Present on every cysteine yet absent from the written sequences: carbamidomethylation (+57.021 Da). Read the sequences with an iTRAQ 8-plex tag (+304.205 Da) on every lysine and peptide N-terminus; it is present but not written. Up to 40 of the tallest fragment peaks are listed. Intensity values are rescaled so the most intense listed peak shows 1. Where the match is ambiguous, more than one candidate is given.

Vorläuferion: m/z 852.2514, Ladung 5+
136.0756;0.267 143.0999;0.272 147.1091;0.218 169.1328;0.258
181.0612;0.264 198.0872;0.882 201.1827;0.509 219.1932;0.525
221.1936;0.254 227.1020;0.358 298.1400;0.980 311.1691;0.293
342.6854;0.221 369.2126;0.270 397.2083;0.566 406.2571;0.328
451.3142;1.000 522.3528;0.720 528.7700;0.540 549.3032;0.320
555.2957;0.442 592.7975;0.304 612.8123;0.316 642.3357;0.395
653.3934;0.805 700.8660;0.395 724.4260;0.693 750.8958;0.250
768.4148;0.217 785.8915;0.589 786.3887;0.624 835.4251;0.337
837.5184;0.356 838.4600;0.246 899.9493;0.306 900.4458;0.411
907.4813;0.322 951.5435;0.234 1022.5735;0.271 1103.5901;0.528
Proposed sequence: TPGHPENFVTEGVEVTTGPLGQGIAN[Deamidated]GVGLALAEAHLAAR isolated at M+1
Confidence: low, 55%
Other candidates: nothing close
Neutral mass: 4256.221 Da (M+1 peak)
Peak identities: 406.26 b1; 592.80 b8++; 642.34 b9++; 785.89 b12++; 786.39 b12++ isotope; 835.43 b13++; 838.46 y8; 899.95 b14++; 900.45 b14++ isotope; 951.54 y9; 1022.57 y10

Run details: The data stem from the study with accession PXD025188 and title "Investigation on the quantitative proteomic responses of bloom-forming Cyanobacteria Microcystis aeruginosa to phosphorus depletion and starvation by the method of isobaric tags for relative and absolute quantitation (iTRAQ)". Origin (species): Microcystis aeruginosa. The sample: strain: FACHB-905; material: cells; medium: BG-11 with varied phosphorus; time: 7 days; mixed conditions: phosphorus 5.4 mg/L (2 replicates), 0.054 mg/L (3 replicates), 0 mg/L (3 replicates); fraction: SCX fraction 10. Digestion enzyme: trypsin. How were the spectra acquired? On Q Exactive HF, using HCD.